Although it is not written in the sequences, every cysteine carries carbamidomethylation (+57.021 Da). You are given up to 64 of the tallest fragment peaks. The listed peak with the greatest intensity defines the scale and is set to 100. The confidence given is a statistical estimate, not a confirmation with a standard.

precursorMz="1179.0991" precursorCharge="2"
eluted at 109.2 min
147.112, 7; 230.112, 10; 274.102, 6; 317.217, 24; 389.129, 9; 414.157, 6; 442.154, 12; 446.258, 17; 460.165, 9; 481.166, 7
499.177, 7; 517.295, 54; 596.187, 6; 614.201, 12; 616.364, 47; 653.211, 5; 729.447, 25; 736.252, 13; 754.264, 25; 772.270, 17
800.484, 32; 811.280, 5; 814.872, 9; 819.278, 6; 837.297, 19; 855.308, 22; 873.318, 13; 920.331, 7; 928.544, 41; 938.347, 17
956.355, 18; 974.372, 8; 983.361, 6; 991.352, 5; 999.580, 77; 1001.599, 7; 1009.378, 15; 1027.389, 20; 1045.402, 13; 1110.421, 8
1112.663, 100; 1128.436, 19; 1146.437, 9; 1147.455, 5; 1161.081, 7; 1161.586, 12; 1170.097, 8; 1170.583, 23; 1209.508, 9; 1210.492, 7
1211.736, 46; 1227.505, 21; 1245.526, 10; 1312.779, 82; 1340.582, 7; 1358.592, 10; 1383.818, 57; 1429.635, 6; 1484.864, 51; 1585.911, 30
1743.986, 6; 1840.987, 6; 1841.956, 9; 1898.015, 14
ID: TGDDAGD[Dehydrated]GTTTATVLAQAIVAEGLK (confidence 80%)
Peak labels:
147.112	y1
317.217	y3
446.258	y4
517.295	y5
616.364	y6
729.447	y7
800.484	y8
928.544	y9
999.580	y10
1112.663	y11
1211.736	y12
1312.779	y13
1383.818	y14
1484.864	y15
1585.911	y16
1743.986	y18
1840.987	y19
1898.015	y20
274.102	b3
389.129	b4
460.165	b5
614.201	b7
772.270	b9
873.318	b10
974.372	b11
1045.402	b12
1146.437	b13
1245.526	b14
1358.592	b15
1429.635	b16
442.154	b5-H2O
499.177	b6-H2O
596.187	b7-H2O
653.211	b8-H2O
754.264	b9-H2O
855.308	b10-H2O
956.355	b11-H2O
1027.389	b12-H2O
1128.436	b13-H2O
1227.505	b14-H2O
1340.582	b15-H2O
1170.097	precursor-H2O^2
1170.583	precursor-NH3^2

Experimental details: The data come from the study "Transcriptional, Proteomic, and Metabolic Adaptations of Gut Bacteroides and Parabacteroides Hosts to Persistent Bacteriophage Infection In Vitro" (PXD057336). Proteins were digested with trypsin. Fragmentation: HCD; instrument: Orbitrap Exploris 480.